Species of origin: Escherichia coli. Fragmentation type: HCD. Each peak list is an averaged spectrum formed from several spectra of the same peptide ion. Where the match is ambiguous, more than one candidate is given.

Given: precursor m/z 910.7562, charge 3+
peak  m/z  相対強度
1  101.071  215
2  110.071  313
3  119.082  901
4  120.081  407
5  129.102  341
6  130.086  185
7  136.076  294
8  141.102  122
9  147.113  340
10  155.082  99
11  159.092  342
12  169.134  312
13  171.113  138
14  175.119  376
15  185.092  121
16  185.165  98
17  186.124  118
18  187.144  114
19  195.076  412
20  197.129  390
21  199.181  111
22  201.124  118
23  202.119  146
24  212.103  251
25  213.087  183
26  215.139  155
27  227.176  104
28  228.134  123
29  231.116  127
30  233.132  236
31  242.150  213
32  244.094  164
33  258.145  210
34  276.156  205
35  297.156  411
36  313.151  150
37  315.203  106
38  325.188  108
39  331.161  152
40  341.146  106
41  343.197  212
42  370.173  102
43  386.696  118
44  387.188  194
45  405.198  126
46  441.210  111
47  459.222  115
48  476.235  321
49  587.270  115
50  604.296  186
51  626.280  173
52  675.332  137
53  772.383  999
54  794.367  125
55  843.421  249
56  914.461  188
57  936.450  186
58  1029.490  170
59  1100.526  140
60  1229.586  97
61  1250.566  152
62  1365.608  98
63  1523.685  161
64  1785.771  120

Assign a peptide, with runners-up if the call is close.
TQTGALIM[Oxidation]IFDSADGAADAAPAQAEEK and a sodium ion in place of a proton (+21.982 Da), position not fixed by the fragments, secure, 99%

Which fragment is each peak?
147.11 = y1, 276.16 = y2, 405.20 = y3, 476.24 = y4, 604.30 = y5, 675.33 = y6, 772.38 = y7, 386.70 = y7(2+), 843.42 = y8, 914.46 = y9, 1029.49 = y10, 1100.53 = y11, 1785.77 = y18, 331.16 = b3, 459.22 = b5, 129.10 = y1-H2O, 130.09 = y1-NH3, 258.15 = y2-H2O, 387.19 = y3-H2O, 587.27 = y5-NH3, 212.10 = b2-H2O, 213.09 = b2-NH3, 313.15 = b3-H2O, 370.17 = b4-H2O, 441.21 = b5-H2O, 202.12 = a2, 199.18 = int LI-CO, 227.18 = int LI, 242.15 = int GAL, 297.16 = int PAQ, 343.20 = int TGAL, 626.28 = int PAQAEE, 101.07 = immonium Q, 120.08 = immonium F

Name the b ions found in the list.
b3 and b5.

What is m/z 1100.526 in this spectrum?
The ion y11 accounts for m/z 1100.526: the last 11 residues (ADAAPAQAEEK), charge 1+.

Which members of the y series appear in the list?
y1, y2, y3, y4, y5, y6, y7, y8, y9, y10, y11 and y18.